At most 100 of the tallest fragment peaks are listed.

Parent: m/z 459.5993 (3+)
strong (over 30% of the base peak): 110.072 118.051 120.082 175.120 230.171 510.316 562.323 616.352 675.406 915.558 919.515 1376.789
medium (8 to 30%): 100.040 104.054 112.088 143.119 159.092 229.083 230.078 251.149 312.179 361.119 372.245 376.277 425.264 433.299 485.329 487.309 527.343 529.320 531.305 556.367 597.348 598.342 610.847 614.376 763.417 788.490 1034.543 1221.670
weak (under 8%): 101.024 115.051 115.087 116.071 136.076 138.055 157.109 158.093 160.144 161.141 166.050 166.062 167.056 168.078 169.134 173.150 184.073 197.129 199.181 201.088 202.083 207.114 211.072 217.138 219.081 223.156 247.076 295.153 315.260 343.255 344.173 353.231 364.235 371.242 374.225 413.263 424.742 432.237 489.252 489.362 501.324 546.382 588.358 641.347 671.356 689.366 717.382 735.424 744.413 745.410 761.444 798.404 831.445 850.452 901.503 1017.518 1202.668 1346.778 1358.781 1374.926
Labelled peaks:
m/z 175.12: y1
m/z 527.34: y4
m/z 614.38: y5
m/z 761.44: y6
m/z 424.74: y7(2+)
m/z 919.52: y8
m/z 1034.54: y9
m/z 343.26: b1
m/z 529.32: b3
m/z 616.35: b4
m/z 763.42: b5
m/z 850.45: b6
m/z 1202.67: b9
m/z 157.11: y1-H2O
m/z 158.09: y1-NH3
m/z 413.26: y3-NH3
m/z 510.32: y4-NH3
m/z 597.35: y5-NH3
m/z 744.41: y6-NH3
m/z 831.45: y7-NH3
m/z 901.50: y8-H2O
m/z 1017.52: y9-NH3
m/z 598.34: b4-H2O
m/z 745.41: b5-H2O
m/z 315.26: a1
m/z 501.32: a3
m/z 588.36: a4
m/z 735.42: a5
m/z 1376.79: prec
m/z 353.23: int. PVR
m/z 112.09: immonium R-NH3
m/z 120.08: immonium F
m/z 230.17: tag ion
Assignment: (+229.16)-LDASFSPVRR (firm)
Chemical formula: C58[13C]4H102N17[15N]O17; Error: -1.0 ppm; Bond coverage: 7 of 9; Source protein: DNA-directed RNA polymerase subunit alpha (rpoA, Q0K645); Location: 169-178; Protein's organism: Cupriavidus necator; Measured neutral mass: 1375.776 Da; Order not shown by the fragments: P7-R9

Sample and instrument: Species sampled: Cupriavidus necator H16. Conditions of this sample: strain: H16; material: cells. Enzymatic digestion was performed using trypsin. Mass spectrometer used: Q Exactive. Fragment peaks have been charge-reduced to 1+ wherever their charge could be determined.